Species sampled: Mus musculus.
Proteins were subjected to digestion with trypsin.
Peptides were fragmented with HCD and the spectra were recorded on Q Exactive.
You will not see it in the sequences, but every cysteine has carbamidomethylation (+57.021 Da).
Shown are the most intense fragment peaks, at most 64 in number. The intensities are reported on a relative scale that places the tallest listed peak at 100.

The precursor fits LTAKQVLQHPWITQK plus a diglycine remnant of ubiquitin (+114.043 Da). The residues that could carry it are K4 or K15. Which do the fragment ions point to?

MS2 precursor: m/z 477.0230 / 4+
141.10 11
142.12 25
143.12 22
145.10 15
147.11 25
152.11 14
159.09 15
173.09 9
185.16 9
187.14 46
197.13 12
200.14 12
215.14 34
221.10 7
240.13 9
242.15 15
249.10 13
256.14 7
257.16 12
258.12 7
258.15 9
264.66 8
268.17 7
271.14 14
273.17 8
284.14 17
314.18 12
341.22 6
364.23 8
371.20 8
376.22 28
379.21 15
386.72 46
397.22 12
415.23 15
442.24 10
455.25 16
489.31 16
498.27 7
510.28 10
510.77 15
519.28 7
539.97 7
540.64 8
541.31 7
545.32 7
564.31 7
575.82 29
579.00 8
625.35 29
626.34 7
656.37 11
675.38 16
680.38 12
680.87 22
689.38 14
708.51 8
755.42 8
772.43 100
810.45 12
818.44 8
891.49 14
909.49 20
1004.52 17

It is on K4, making the peptide LTAK[+114.0429]QVLQHPWITQK. y6 2+ at 386.72, y9 2+ at 575.82 and y6 at 772.43 can be matched with the modification on K4, but not with it on K15.

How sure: very strong
Labelled peaks: y6 = 772.43, y6 2+ = 386.72, a2 = 187.14, b2 = 215.14, y9 2+ = 575.82, y10 2+ = 625.35, y3 = 376.22, y1 = 147.11, y11-NH3 2+ = 680.87, y7 = 909.49, int PW = 284.14, y7 2+ = 455.25, y5 = 675.38, y4 = 489.31, int LQH = 379.21, int TAK[+114.0429] = 415.23, int TA-CO = 145.10, int LQ = 242.15, W immonium = 159.09, y8-NH3 2+ = 510.77, y7-H2O = 891.49, y11 2+ = 689.38, int PWI = 397.22, y2-H2O = 257.16, y11-H2O 2+ = 680.38, b2-H2O = 197.13, int AK[+114.0429] = 314.18, y12 2+ = 810.45, b5 = 656.37, y8-H2O 2+ = 510.28, int AK[+114.0429]Q = 442.24, y2-NH3 = 258.15, int TA = 173.09, int K[+114.0429]Q = 371.20, y12 3+ = 540.64, b4 2+ = 264.66, int AK[+114.0429]QV = 541.31, y8 2+ = 519.28, y13 3+ = 564.31, b3-H2O = 268.17, b4-NH3 2+ = 256.14, int PWIT = 498.27, int QVL = 341.22